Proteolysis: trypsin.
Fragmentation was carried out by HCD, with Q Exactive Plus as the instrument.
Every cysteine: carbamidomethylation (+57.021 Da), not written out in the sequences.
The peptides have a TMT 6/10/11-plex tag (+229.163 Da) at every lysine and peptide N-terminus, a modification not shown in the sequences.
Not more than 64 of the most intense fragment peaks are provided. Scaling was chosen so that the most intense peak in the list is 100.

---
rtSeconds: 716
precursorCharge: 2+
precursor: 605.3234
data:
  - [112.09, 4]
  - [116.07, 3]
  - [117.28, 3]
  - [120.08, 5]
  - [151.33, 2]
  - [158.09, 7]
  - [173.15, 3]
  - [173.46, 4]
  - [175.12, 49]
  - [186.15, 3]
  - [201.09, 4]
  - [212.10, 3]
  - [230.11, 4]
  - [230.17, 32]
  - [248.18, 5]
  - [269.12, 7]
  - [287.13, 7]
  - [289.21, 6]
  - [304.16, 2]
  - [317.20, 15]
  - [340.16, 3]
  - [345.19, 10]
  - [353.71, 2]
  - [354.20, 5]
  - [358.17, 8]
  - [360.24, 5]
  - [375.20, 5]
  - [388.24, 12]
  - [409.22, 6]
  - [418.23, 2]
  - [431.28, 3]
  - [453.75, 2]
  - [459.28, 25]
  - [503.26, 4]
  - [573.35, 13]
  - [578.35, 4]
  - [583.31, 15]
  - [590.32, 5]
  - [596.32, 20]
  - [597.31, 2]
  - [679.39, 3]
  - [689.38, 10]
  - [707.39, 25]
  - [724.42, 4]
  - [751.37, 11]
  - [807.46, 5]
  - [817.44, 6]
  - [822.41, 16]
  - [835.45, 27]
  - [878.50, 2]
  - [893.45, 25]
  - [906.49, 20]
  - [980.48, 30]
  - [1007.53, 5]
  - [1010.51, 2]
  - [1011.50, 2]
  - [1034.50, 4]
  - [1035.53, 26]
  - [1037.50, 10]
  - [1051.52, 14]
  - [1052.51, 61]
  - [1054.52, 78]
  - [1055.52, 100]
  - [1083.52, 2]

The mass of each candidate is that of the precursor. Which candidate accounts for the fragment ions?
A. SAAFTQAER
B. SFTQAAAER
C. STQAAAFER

A fits best.

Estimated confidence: high, 99%
Explained peaks: 112.09 is imm. R-NH3, 120.08 is imm. F, 158.09 is y1-NH3, 175.12 is y1, 201.09 is AE internal, 212.10 is TQ-H2O internal, 230.11 is TQ internal, 230.17 is whole tag, 287.13 is y2-NH3, 289.21 is a1, 304.16 is y2, 317.20 is b1, 358.17 is y3-NH3, 360.24 is a2, 375.20 is y3, 388.24 is b2, 431.28 is a3, 459.28 is b3, 503.26 is y4, 596.32 is precursor-H2O(2+), 679.39 is a5, 689.38 is b5-H2O, 707.39 is b5, 751.37 is y6, 807.46 is a6, 817.44 is b6-H2O, 822.41 is y7, 835.45 is b6, 893.45 is y8, 906.49 is b7, 1007.53 is a8, 1035.53 is b8